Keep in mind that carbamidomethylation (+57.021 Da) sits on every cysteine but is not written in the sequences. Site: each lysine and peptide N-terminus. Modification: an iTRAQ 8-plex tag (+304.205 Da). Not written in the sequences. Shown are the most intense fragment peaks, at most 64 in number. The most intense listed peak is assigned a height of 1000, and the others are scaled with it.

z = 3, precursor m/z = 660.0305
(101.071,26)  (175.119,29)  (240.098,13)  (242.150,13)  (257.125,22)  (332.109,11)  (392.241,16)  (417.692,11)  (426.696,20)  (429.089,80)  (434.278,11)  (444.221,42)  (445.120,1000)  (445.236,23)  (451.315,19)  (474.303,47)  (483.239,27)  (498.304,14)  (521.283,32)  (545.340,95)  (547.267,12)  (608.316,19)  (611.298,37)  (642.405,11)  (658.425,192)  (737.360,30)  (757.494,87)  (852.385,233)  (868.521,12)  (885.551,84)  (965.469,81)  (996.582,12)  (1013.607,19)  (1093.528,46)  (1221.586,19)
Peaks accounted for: 101.071 -> imm Q, 175.119 -> y1, 242.150 -> int. LQ, 257.125 -> int. QQ, 332.109 -> int. SED, 392.241 -> b1, 434.278 -> y8-H2O++, 474.303 -> y4, 498.304 -> y9-H2O++, 521.283 -> b2, 545.340 -> y5, 608.316 -> b3, 658.425 -> y6, 737.360 -> b4, 757.494 -> y7, 852.385 -> b5, 868.521 -> y8-NH3, 885.551 -> y8, 965.469 -> b6, 996.582 -> y9-NH3, 1013.607 -> y9, 1093.528 -> b7, 1221.586 -> b8
Proposed peptide: SESEDLQQVIASVLR (0.99)
Mods: only the fixed ones
Calculated monoisotopic mass: 1977.0685 Da
Mass error: +0.6 ppm
Cleavages seen: 12 of 14
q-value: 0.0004

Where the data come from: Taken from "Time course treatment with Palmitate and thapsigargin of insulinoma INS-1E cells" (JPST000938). Species sampled: Rattus rattus. The sample: material: INS-1E insulinoma cells; strain: INS-1E. Digestion of the proteins employed trypsin. Acquired on LTQ Orbitrap Velos with HCD.